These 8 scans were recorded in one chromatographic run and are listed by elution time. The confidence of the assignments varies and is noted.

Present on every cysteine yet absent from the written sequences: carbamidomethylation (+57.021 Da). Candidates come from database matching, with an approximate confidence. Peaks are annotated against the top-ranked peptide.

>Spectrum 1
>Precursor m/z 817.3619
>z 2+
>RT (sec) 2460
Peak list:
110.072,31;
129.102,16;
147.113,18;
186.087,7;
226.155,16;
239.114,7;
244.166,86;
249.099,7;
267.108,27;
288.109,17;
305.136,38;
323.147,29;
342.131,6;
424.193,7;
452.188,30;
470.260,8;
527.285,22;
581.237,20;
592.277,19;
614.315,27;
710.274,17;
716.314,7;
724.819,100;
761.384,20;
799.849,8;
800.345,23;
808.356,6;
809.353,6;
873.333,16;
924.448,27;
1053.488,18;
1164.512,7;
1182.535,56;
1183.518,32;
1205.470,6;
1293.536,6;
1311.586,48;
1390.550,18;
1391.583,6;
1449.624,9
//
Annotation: 147.113 = y1 +K, 244.166 = y2 +P, 470.260 = y4 +PE, 527.285 = y5 +G, 614.315 = y6 +S, 761.384 = y7 +F, 924.448 = y8 +Y, 1053.488 = y9 +E, 1182.535 = y10 +E, 1311.586 = y11 +E, 724.819 = y12++ +H, 186.087 = b2 +GQ, 323.147 = b3 +H, 452.188 = b4 +E, 581.237 = b5 +E, 710.274 = b6 +E, 873.333 = b7 +Y, 1390.550 = b12, 129.102 = y1-H2O, 226.155 = y2-H2O, 1164.512 = y10-H2O, 716.314 = y12-NH3++, 305.136 = b3-H2O, 424.193 = a4, 808.356 = prec-H2O++, 239.114 = int HE-CO, 249.099 = int HE-H2O, 267.108 = int HE, 110.072 = imm H
Peptide candidates:
#1 GQHEEEYFSGPEPK [99%]
Chemical formula: C72H100N18O26; Source protein: Polyunsaturated fatty acid lipoxygenase ALOX15 (ALOX15, P16050); Taxon: Homo sapiens

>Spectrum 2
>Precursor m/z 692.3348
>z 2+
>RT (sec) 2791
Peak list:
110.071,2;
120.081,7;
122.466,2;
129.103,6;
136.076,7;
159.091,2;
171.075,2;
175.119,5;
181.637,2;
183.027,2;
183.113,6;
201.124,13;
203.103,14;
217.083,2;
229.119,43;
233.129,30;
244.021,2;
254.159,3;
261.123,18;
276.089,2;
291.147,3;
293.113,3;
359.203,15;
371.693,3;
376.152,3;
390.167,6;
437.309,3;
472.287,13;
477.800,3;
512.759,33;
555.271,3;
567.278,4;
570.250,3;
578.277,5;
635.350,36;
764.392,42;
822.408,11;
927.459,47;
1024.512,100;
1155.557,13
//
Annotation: 203.103 = y2 +PS, 359.203 = y3 +R, 472.287 = y4 +L, 635.350 = y5 +Y, 764.392 = y6 +E, 927.459 = y7 +Y, 1024.512 = y8 +P, 512.759 = y8++, 1155.557 = y9 +M, 578.277 = y9++, 229.119 = b2 +LD, 201.124 = a2, 233.129 = int PY-CO, 254.159 = int RP, 261.123 = int PY, 293.113 = int YE, 390.167 = int PYE, 136.076 = imm Y
Peptide candidates:
#1 LDMPYEYLRPS [99%]
Chemical formula: C63H94N14O19S; Source protein: Polyunsaturated fatty acid lipoxygenase ALOX15 (ALOX15, P16050); Taxon: Homo sapiens

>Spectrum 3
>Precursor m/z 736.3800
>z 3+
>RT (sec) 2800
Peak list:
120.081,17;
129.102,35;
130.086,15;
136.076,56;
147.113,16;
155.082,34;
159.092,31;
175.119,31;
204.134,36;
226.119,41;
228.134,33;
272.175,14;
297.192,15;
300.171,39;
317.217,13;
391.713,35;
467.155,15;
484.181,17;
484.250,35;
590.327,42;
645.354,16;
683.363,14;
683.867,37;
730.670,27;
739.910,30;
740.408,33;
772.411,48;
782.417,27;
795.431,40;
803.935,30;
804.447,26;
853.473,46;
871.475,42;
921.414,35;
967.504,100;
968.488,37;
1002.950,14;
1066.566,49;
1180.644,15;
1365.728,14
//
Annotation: 147.113 = y1 +K, 204.134 = y2 +G, 317.217 = y3 +L, 645.354 = y7, 782.417 = y8 +H, 391.713 = y8++, 967.504 = y10 +GQ, 484.250 = y10++, 1066.566 = y11 +V, 590.327 = y12++ +L, 1365.728 = y13 +W, 683.363 = y13++, 739.910 = y14++ +L, 803.935 = y15++ +Q, 853.473 = y16++ +V, 129.102 = y1-H2O, 130.086 = y1-NH3, 795.431 = y15-NH3++, 484.181 = b5-H2O, 228.134 = int QV, 272.175 = int LW-CO, 300.171 = int LW, 159.092 = imm W, 740.408 = y14++ isotope
Peptide candidates:
#1 GSNN(+0.98)QVQLWLVGQHGEAALGK [40%]
#2 GSN(+0.98)NQVQLWLVGQHGEAALGK [35%]
#3 GSNNQ(+0.98)VQLWLVGQHGEAALGK [20%]
#4 GSNNQVQLWLVGQHGEAALGK as its M+1 isotope [5%]
Source protein: Polyunsaturated fatty acid lipoxygenase ALOX15 (ALOX15, P16050); Taxon: Homo sapiens

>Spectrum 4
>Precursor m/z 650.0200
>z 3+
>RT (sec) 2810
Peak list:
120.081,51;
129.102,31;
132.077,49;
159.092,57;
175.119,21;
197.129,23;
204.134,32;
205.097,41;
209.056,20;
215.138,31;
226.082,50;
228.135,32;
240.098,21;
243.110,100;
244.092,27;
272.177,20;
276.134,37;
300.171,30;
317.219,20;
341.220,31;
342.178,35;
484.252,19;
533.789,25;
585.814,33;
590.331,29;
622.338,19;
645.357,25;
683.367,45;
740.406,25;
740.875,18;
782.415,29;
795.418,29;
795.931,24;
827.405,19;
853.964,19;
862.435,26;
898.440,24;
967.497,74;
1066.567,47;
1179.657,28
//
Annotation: 204.134 = y2 +GK, 317.219 = y3 +L, 645.357 = y7, 782.415 = y8 +H, 967.497 = y10 +GQ, 484.252 = y10++, 1066.567 = y11 +V, 533.789 = y11++, 1179.657 = y12 +L, 590.331 = y12++, 683.367 = y13++ +W, 243.110 = b2 +NQ, 342.178 = b3 +V, 129.102 = y1-H2O, 226.082 = b2-NH3, 228.135 = int QV, 272.177 = int LW-CO, 300.171 = int LW, 341.220 = int VQL, 159.092 = imm W
Peptide candidates:
#1 NQVQLWLVGQHGEAALGK [99%]
Chemical formula: C87H138N26O25; Source protein: Polyunsaturated fatty acid lipoxygenase ALOX15 (ALOX15, P16050); Taxon: Homo sapiens

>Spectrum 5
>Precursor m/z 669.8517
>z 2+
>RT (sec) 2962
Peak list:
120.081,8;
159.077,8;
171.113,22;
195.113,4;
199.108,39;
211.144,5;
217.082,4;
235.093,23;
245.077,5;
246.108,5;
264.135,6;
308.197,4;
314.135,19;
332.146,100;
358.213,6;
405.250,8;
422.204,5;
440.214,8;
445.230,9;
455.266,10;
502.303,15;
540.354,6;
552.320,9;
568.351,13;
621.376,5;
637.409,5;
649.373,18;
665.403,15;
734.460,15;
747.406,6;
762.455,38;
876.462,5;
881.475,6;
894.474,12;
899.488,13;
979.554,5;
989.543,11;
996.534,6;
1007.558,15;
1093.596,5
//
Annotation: 235.093 = y2 +TD, 332.146 = y3 +P, 445.230 = y4 +L, 899.488 = y8, 996.534 = y9 +P, 1093.596 = y10 +P, 159.077 = b2 +TG, 246.108 = b3 +S, 440.214 = b5 +PP, 747.406 = b8 +PPL, 894.474 = b9 +F, 1007.558 = b10 +L, 217.082 = y2-H2O, 314.135 = y3-H2O, 881.475 = y8-H2O, 422.204 = b5-H2O, 876.462 = b9-H2O, 989.543 = b10-H2O, 171.113 = int PT-CO, 195.113 = int PP, 199.108 = int PT, 211.144 = int PL, 308.197 = int PPL, 358.213 = int PLF, 405.250 = int PPPL, 455.266 = int PPLF, 502.303 = int PPPPL, 552.320 = int PPPLF, 568.351 = int PPLFL, 649.373 = int PPPPLF, 665.403 = int PPPLFL, 120.081 = imm F
Peptide candidates:
#1 TGSPPPPLFLPTD [99%]
Chemical formula: C63H95N13O19; Source protein: Polyunsaturated fatty acid lipoxygenase ALOX15 (ALOX15, P16050); Taxon: Homo sapiens

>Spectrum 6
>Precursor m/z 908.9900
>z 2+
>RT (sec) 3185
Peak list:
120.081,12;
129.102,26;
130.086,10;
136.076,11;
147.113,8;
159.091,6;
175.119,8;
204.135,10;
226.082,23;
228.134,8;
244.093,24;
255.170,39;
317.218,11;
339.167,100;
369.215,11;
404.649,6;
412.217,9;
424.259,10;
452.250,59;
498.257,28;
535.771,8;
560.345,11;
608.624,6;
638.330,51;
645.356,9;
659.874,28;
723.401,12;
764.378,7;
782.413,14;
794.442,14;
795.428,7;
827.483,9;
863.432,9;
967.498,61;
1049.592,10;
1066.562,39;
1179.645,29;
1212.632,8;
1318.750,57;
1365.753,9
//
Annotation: 147.113 = y1 +K, 204.135 = y2 +G, 317.218 = y3 +L, 645.356 = y7, 782.413 = y8 +H, 967.498 = y10 +GQ, 1066.562 = y11 +V, 1179.645 = y12 +L, 339.167 = b3 +(-17.03)-QVQ, 452.250 = b4 +L, 638.330 = b5 +W, 129.102 = y1-H2O, 130.086 = y1-NH3, 795.428 = y15-NH3++, 228.134 = int VQ, 159.091 = imm W
Peptide candidates:
#1 (-17.03)-QVQLWLVGQHGEAALGK [99%]
Chemical formula: C83H129N23O23; Source protein: Polyunsaturated fatty acid lipoxygenase ALOX15 (ALOX15, P16050); Taxon: Homo sapiens

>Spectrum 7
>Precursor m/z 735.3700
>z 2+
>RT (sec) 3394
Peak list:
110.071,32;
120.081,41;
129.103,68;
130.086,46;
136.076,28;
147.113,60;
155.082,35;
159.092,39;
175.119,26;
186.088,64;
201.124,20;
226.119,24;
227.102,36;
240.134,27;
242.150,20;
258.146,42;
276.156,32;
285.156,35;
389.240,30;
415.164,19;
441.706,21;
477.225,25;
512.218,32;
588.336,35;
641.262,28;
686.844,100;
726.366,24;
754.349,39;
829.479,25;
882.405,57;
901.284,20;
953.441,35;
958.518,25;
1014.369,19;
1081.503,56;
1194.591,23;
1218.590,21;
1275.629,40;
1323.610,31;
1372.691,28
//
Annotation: 147.113 = y1 +K, 276.156 = y2 +E, 389.240 = y3 +L, 588.336 = y5 +AQ, 829.479 = y7 +LQ, 958.518 = y8 +E, 1275.629 = y11 +GME, 1372.691 = y12 +P, 686.844 = y12++, 512.218 = b5, 641.262 = b6 +E, 754.349 = b7 +L, 882.405 = b8 +Q, 953.441 = b9 +A, 1081.503 = b10 +Q, 1194.591 = b11 +L, 129.103 = y1-H2O, 130.086 = y1-NH3, 258.146 = y2-H2O, 726.366 = prec-H2O++, 155.082 = int PG, 242.150 = int LQ, 415.164 = int PGME
Peptide candidates:
#1 PPGMEELQAQLEK [99%]
Chemical formula: C63H104N16O22S; Source protein: Polyunsaturated fatty acid lipoxygenase ALOX15 (ALOX15, P16050); Taxon: Homo sapiens

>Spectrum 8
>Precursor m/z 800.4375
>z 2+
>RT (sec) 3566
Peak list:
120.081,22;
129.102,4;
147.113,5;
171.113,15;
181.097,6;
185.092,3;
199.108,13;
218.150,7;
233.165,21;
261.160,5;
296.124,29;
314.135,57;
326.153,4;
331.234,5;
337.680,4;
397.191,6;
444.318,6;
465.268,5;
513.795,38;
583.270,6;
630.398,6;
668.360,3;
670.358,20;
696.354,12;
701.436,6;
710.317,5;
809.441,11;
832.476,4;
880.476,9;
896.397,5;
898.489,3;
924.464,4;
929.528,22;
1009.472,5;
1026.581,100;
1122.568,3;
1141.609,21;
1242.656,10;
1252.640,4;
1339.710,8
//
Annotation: 147.113 = y1 +K, 218.150 = y2 +A, 331.234 = y3 +L, 444.318 = y4 +L, 630.398 = y5 +W, 701.436 = y6 +A, 832.476 = y7 +M, 929.528 = y8 +P, 465.268 = y8++, 1026.581 = y9 +P, 513.795 = y9++, 1141.609 = y10 +D, 1242.656 = y11 +T, 1339.710 = y12 +P, 670.358 = y12++, 261.160 = b2 +FL, 129.102 = y1-H2O, 233.165 = a2, 171.113 = int PT-CO, 181.097 = int PT-H2O, 199.108 = int PT, 296.124 = int PTD-H2O, 314.135 = int PTD, 326.153 = int PPM, 397.191 = int PPMA, 583.270 = int PPMAW, 696.354 = int PPMAWL, 120.081 = imm F
Peptide candidates:
#1 FLPTDPPMAWLLAK [99%]
Chemical formula: C78H118N16O18S; Source protein: Polyunsaturated fatty acid lipoxygenase ALOX15 (ALOX15, P16050); Taxon: Homo sapiens

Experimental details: Sample from Homo sapiens. Peptide fragmentation: HCD.